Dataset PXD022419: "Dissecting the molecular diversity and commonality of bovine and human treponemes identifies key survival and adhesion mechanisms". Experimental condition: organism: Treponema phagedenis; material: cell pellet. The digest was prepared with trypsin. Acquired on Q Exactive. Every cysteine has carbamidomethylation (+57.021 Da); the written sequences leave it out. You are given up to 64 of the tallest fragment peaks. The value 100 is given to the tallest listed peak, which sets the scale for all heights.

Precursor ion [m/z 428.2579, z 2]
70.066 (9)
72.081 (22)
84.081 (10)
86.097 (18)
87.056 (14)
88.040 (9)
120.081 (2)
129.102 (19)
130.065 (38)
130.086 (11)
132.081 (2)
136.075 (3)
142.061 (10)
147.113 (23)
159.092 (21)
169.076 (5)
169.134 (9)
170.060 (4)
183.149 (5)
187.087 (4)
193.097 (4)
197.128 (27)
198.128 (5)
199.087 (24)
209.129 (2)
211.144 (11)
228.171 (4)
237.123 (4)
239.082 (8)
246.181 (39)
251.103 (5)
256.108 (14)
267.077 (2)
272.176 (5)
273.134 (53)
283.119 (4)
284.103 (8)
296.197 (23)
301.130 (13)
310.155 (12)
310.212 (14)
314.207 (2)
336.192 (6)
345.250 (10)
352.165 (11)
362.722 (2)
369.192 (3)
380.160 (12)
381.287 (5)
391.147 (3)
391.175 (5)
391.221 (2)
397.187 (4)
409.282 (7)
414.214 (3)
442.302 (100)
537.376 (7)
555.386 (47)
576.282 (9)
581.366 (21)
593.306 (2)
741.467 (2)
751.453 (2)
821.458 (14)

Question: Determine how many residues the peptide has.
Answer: 7 residues.

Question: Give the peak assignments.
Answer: 147.113 is y1; 246.181 is y2; 345.250 is y3; 442.302 is y4; 555.386 is y5; 741.467 is y6; 301.130 is b2; 414.214 is b3; 129.102 is y1-H2O; 130.086 is y1-NH3; 228.171 is y2-H2O; 362.722 is y6-NH3++; 283.119 is b2-H2O; 284.103 is b2-NH3; 397.187 is b3-NH3; 593.306 is b5-NH3; 87.056 is a1; 273.134 is a2; 169.134 is PV-CO internal; 183.149 is LP-CO internal; 197.128 is PV internal; 211.144 is LP internal; 296.197 is PVV internal; 310.212 is LPV internal; 409.282 is LPVV internal; 70.066 is Imm-P; 72.081 is Imm-V; 84.081 is Imm-K-NH3; 86.097 is Imm-L/I; 159.092 is Imm-W

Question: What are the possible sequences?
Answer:
1) NWLPVVK: 99%

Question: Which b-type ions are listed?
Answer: b2 and b3.